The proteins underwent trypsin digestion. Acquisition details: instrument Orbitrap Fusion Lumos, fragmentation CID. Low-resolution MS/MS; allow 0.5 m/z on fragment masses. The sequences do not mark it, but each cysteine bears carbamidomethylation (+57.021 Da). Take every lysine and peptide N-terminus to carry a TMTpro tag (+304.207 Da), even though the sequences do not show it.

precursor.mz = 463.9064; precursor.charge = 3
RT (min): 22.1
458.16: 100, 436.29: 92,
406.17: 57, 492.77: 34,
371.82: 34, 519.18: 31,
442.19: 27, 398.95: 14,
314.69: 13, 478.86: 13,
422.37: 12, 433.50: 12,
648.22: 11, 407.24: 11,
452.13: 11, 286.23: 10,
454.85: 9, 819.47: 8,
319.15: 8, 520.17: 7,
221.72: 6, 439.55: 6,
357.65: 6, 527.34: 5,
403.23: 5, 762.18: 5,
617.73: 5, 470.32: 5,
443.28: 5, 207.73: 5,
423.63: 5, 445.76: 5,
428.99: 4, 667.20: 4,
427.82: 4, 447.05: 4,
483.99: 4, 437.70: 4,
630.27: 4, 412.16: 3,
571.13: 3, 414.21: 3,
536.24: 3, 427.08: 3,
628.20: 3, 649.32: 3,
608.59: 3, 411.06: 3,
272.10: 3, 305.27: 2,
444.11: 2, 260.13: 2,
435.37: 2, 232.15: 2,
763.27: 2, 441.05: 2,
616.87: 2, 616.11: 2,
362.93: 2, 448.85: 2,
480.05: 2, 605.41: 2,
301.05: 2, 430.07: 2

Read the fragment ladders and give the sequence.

Converting the precursor at m/z 463.9064 (3+) to neutral mass gives 1388.697 Da.

The y ions, taken from the C-terminus, build up from water plus a proton (19.018):
y 319.15: +300.13 = tentatively H + Y, or N + W, order unknown
y 406.17: +87.02 = S
y 519.18: +113.01 = L/I
y 648.22: +129.04 = E
y 819.47: +171.25 = tentatively G + N, order unknown
From the end of the y ladder to the whole peptide (MH+): 570.23 = tentatively E + H, after taking off the terminal +304.21, order unknown

b ions: N-terminus first, starting mass one proton (1.007):
b1 442.19: +441.18 = H with the terminal +304.21
b 628.20: +186.01 = tentatively W, or A + D, or E + G, or S + V, order unknown

Across the two ladders, b 442.19 to the complement of y 819.47: 129.05 = E
Across the two ladders, b 628.20 to the complement of y 819.47: 56.96 = G
Across the two ladders, b 628.20 to the complement of y 648.22: 114.29 = N

Reading, N- to C-terminus: HEGNELS{300.13} (unresolved stretches are given as masses). I and L are not distinguished.

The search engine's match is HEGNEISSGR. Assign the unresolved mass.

SGR accounts for the 300.13 gap (calc. 300.155).
Calculated mass 1388.697 Da; observed 1388.697 Da.

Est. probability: 0.99
Identified fragments: 260.13 (y5++), 286.23 (b2++), 314.69 (b3++), 319.15 (y3), 371.82 (b4++), 406.17 (y4), 407.24 (y4 isotope), 414.21 (a1), 436.29 (b5++), 442.19 (b1), 443.28 (b1 isotope), 458.16 (precursor-H2O+++), 492.77 (b6++), 519.18 (y5), 520.17 (y5 isotope), 536.24 (b7++), 628.20 (b3), 630.27 (y6-H2O), 648.22 (y6), 649.32 (y6 isotope), 819.47 (y8)